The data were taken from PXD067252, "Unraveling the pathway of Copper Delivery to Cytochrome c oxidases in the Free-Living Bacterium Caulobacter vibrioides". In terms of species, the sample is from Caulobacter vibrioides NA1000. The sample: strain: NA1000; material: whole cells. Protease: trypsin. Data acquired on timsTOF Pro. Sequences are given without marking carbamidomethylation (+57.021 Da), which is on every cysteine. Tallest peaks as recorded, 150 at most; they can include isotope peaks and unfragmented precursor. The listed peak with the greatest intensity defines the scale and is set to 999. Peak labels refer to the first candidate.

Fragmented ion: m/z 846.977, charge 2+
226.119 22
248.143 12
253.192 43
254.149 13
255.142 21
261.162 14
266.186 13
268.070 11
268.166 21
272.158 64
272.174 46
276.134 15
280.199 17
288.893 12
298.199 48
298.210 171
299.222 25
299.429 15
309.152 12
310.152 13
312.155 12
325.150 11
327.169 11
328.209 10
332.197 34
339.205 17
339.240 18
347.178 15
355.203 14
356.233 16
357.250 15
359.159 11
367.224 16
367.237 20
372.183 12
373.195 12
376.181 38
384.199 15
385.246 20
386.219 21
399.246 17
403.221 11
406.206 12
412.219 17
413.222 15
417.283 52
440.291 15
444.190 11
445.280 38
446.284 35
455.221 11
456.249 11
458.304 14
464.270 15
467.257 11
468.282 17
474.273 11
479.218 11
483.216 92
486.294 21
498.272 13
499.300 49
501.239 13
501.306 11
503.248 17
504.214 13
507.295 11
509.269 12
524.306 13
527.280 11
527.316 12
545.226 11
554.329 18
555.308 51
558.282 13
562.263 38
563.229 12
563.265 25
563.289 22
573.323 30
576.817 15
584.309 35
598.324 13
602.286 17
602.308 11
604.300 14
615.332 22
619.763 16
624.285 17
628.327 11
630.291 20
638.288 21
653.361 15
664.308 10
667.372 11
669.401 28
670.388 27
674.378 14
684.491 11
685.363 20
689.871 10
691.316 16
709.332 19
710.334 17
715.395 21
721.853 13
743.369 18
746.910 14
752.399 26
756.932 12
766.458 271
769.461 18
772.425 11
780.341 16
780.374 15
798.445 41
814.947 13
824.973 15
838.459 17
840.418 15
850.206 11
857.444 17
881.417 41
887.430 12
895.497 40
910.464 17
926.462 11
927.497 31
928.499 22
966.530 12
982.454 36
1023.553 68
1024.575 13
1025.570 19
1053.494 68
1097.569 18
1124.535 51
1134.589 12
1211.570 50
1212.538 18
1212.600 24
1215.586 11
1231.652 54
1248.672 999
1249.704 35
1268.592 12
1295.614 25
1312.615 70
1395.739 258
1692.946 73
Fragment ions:
272.174	y2
386.219	y3
499.300	y4
669.401	y6
766.458	y7
895.497	y8
966.530	y9
1023.553	y10
1248.672	y12
1395.739	y13
298.210	b3
445.280	b4
670.388	b6
798.445	b8
927.497	b9
255.142	y2-NH3
1134.589	y11-NH3
1231.652	y12-NH3
689.871	y13-NH3++
280.199	b3-H2O
653.361	b6-NH3
910.464	b9-NH3
417.283	a4
838.459	parent-NH3++
1692.946	parent
226.119	int PQ
261.162	int IF
268.166	int PGI
332.197	int AIF
483.216	int PQGAE
928.499	b9 isotope
Matches:
#1 IAIFPQGAEPGIINPR, probability 99%
Backbone bonds with an ion: 10 of 15; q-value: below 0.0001; Species: Caulobacter vibrioides; Observed mass: 1691.939 Da